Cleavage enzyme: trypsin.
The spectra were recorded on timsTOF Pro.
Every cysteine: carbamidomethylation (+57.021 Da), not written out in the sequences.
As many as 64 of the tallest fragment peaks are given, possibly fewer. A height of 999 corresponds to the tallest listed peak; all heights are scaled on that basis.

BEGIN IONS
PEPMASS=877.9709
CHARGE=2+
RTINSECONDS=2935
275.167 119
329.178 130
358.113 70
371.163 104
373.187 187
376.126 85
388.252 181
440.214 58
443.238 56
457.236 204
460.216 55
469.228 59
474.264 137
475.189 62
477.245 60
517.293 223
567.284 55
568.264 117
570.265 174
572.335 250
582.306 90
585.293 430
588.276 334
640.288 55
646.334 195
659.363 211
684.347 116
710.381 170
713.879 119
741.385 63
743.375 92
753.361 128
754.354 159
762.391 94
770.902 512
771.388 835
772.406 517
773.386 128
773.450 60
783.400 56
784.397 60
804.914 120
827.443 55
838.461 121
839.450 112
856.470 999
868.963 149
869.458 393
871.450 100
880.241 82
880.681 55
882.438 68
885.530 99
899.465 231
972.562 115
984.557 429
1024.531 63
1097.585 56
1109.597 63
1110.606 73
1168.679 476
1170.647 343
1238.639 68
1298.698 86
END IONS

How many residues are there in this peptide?
Peptide length = 14 residues.

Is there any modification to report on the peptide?
No reportable modification.

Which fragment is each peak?
y2 = 275.167; y3 = 388.252; y4 = 517.293; y5 = 646.334; y7 = 856.470; y8 = 984.557; y9 = 1170.647; y10 = 1298.698; y11^2 = 713.879; y12^2 = 770.902; y13^2 = 827.443; b3 = 329.178; b4 = 457.236; b5 = 585.293; b7 = 899.465; b9 = 1109.597; b10 = 1238.639; b11^2 = 684.347; b13^2 = 804.914; y7-H2O = 838.461; y7-NH3 = 839.450; y12-NH3^2 = 762.391; b4-NH3 = 440.214; b5-H2O = 567.284; b5-NH3 = 568.264; b6-H2O = 753.361; b7-NH3 = 882.438; parent-H2O^2 = 868.963; parent-NH3^2 = 869.458; internal NQQ = 371.163; internal QWK = 443.238; internal PIEE = 469.228; internal PIEEL = 582.306; b9 13C = 1110.606

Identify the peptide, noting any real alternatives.
TINQQWKPIEELQK (almost certain, 99%)

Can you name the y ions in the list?
y2, y3, y4, y5, y7, y8, y9, y10, y11, y12 and y13.

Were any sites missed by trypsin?
None were missed.

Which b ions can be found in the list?
b3, b4, b5, b7, b9, b10, b11 and b13.